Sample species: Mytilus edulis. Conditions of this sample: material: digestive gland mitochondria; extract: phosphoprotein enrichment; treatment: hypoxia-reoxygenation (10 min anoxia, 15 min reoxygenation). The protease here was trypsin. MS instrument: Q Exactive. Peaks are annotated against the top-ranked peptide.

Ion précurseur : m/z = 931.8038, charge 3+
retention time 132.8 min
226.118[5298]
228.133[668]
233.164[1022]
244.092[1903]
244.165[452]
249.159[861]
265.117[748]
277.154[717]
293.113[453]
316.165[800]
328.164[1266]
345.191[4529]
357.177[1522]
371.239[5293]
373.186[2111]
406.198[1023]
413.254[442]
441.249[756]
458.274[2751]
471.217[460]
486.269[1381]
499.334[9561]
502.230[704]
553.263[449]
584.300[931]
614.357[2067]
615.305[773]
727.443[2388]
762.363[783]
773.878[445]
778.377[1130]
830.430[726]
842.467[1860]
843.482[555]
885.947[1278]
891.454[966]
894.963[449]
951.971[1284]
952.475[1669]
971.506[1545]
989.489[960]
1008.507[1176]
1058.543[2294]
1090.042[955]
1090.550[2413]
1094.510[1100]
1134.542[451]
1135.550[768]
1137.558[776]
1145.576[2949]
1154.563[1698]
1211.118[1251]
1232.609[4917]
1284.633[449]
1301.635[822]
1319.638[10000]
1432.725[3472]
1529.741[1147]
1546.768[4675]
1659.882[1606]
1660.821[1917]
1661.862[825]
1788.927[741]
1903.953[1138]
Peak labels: y3 371.239, y4 499.334, y5 614.357, y6 727.443, y7 842.467, y8 971.506, y9 1058.543, y10 1145.576, y11 1232.609, y12 1319.638, y13 1432.725, y14 1546.768, y14^2+ 773.878, y15^2+ 830.430, y17^2+ 951.971, y18^2+ 1008.507, y19^2+ 1090.042, y20^2+ 1154.563, y21^2+ 1211.118, y22^2+ 1284.633, b3 226.118, b4 373.186, b5 486.269, b6 615.305, b7 778.377, b8 891.454, b10 1134.542, y12-H2O 1301.635, y14-NH3 1529.741, y16-NH3^2+ 885.947, a4 345.191, a5 458.274, int LN 228.133, int DQ 244.092, int YI-CO 249.159, int EY-CO 265.117, int YI 277.154, int EY 293.113, int PAF 316.165, int IDQ 357.177, int IEY 406.198, int DQLN 471.217, int FIEY 553.263, y17^2+ iso1 952.475, y19^2+ iso1 1090.550
Assignment: GPAFIEYIDQLNLSSSSEDIDKPVR
Estimated probability: 0.99
Chemical formula: C123H193N31O43 | Theoretical neutral mass: 2792.3869 Da | Explained intensity: 85% | Species: Mytilus edulis